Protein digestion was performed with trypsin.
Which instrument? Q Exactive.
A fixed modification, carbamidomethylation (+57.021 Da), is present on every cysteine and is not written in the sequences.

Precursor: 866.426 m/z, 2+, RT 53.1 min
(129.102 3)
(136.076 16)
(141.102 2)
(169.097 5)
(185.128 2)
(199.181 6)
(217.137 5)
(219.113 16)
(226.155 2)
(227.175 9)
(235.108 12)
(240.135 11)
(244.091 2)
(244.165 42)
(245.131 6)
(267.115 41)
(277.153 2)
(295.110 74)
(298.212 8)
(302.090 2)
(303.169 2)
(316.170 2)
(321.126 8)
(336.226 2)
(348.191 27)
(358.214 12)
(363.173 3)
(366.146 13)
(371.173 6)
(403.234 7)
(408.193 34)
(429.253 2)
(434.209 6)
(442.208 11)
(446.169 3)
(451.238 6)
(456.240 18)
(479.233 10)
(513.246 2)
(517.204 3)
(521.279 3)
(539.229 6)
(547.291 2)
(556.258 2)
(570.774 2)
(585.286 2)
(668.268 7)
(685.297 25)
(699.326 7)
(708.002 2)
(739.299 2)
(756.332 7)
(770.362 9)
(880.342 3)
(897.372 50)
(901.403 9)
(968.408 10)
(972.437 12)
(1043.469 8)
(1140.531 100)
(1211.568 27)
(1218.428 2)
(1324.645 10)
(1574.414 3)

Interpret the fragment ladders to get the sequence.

The precursor at m/z 866.426, charge 2+, has a neutral mass of 1730.837 Da.

From the C-terminus, the y series, with water plus one proton (19.018) as its origin:
y2 244.165: +225.147 = a mass that would fit K + P
y4 456.240: +212.075 = a mass that would fit D + P
y5 585.286: +129.046 = E
y6 699.326: +114.040 = N
y7 770.362: +71.036 = A
y8 901.403: +131.041 = M
y9 972.437: +71.034 = A
y10 1043.469: +71.032 = A
y11 1140.531: +97.062 = P
y12 1211.568: +71.037 = A
y13 1324.645: +113.077 = L/I
Mass difference, last y ion to MH+: 407.20 = a gap, not read here

The b series goes from the N-terminus, and its starting value is a proton (1.007):
b2 295.110: +294.103 = a mass that would fit F + M(+15.99), or M + Y
b3 408.193: +113.083 = L/I
b4 521.279: +113.086 = L/I

Together the steps give (294.103 Da)LLAPAAMANE(212.075 Da)(225.147 Da), with each open stretch written as its mass. L is written for L/I.

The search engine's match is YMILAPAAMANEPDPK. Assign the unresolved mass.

294.103: YM, 294.104 by calculation
212.075: PD, 212.080 by calculation
225.147: PK, 225.148 by calculation
Its calculated mass is 1730.837 Da, and the precursor gives 1730.837.

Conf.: almost certain
Fragment matches: y1-H2O+ = 129.102, imm Y = 136.076, int. AP-CO = 141.102, int. AP = 169.097, int. LA = 185.128, int. IL-CO = 199.181, int. MI-CO = 217.137, y2-H2O+ = 226.155, int. IL = 227.175, int. APA = 240.135, int. NE = 244.091, y2+ = 244.165, int. MI = 245.131, a2+ = 267.115, b2+ = 295.110, int. ILA = 298.212, int. MIL = 358.214, int. PAAM = 371.173, b3+ = 408.193, int. MILA = 429.253, y8-H2O++ = 442.208, int. MANE = 446.169, y4+ = 456.240, y10-H2O++ = 513.246, b4+ = 521.279, y11++ = 570.774, y5+ = 585.286, y6+ = 699.326, y7+ = 770.362, y8+ = 901.403, y9+ = 972.437, y10+ = 1043.469, y11+ = 1140.531, y12+ = 1211.568, y13+ = 1324.645